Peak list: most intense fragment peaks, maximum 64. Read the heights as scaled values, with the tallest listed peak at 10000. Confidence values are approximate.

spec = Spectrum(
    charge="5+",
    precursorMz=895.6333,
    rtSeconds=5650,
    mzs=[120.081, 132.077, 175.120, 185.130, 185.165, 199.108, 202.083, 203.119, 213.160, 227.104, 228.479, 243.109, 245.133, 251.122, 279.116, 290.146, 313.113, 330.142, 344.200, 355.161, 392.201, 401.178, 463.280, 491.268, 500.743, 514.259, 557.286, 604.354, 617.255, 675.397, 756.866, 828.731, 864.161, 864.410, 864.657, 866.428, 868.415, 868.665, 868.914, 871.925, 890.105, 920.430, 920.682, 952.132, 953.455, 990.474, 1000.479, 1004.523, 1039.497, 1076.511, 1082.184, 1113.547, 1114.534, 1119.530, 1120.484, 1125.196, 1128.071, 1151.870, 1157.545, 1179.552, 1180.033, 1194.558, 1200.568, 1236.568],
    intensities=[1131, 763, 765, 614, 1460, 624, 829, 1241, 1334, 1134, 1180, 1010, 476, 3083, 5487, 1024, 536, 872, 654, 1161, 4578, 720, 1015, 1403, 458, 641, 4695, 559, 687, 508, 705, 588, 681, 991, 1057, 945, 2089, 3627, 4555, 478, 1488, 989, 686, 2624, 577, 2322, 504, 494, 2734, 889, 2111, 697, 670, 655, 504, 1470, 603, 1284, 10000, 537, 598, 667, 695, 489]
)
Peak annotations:
1157.55 y28^3
279.12 b2
557.29 y9^2
392.20 b3
251.12 a2
1039.50 y25^3
952.13 y23^3
990.47 y24^3
1082.18 y26^3
890.11 y22^3
1125.20 y27^3
185.17 int LV-28
491.27 b4
213.16 int LV
355.16 int QPE
227.10 int PE
120.08 F immonium
243.11 int NQ
866.43 y21^3
330.14 int SNQ
202.08 int SN
175.12 y1
401.18 int ASNQ
756.87 y12^2
617.26 int PEQFD
1119.53 y18-17^2
344.20 int MLV
199.11 int PE-28
185.13 int LA
1128.07 y18^2
828.73 y20^3
604.35 b5
675.40 b6
1000.48 y8
1004.52 b9
871.93 y14^2
245.13 int ML
500.74 y8^2
Match: FMLVLASNQPEQFDWAINDRINEMVHFDLPGQEERER
Estimated confidence: near certain, 99%
Other contenders: none close
PTMs: none
Molecular formula: C197H297N55O61S2
Calculated mass: 4473.1270 Da
Error: +0.7 ppm
Matched intensity: 68%
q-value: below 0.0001
From protein: ATPase family AAA domain-containing protein 3A (ATAD3A, Q9NVI7)
Residues: 447-483
Species: Homo sapiens

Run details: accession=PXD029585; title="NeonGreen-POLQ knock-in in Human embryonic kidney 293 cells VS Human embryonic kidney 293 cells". Taxonomy: Homo sapiens. Sample conditions: strain: HEK-293T; material: nuclear extract; extract: mNeonGreen-Trap immunoprecipitation. Digestion of the proteins employed trypsin. Instrument: Orbitrap Exploris 480; fragmentation: HCD.